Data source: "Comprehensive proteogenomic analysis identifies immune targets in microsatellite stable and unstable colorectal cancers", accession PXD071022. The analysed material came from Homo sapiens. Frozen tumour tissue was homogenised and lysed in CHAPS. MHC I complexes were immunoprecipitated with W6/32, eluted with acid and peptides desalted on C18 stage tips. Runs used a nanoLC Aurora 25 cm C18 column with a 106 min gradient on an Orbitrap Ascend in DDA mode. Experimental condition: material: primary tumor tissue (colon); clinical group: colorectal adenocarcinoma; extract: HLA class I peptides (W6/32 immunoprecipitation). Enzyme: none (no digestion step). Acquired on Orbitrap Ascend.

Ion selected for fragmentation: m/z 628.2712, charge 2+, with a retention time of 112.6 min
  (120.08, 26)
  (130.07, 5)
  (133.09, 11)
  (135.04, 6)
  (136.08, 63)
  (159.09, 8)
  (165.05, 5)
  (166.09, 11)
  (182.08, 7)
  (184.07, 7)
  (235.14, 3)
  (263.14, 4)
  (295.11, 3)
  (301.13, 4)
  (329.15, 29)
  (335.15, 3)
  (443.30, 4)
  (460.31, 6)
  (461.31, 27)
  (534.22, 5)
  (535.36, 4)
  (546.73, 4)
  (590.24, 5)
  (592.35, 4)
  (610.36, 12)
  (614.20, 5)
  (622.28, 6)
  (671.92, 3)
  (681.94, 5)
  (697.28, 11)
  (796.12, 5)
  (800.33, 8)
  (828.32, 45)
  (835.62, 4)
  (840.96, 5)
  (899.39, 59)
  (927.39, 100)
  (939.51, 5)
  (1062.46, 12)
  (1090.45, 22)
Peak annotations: 166.09 = y1 +F; 329.15 = y2 +Y; 534.22 = b4; 697.28 = b5 +Y; 828.32 = b6 +M; 927.39 = b7 +V; 1090.45 = b8 +Y; 800.33 = a6; 899.39 = a7; 1062.46 = a8; 235.14 = VY-CO internal; 263.14 = VY internal; 295.11 = YM internal; 120.08 = Imm-F; 136.08 = Imm-Y
Hits: {"MRMDYMVYF": "99%"}
Mods: none
Formula: C57H82N12O14S3
Calculated mass: 1254.5236 Da
Mass error: +3.4 ppm
Share of listed intensity explained: 72%
Observed mass: 1254.528 Da
Stretches of unproven order: M1-D4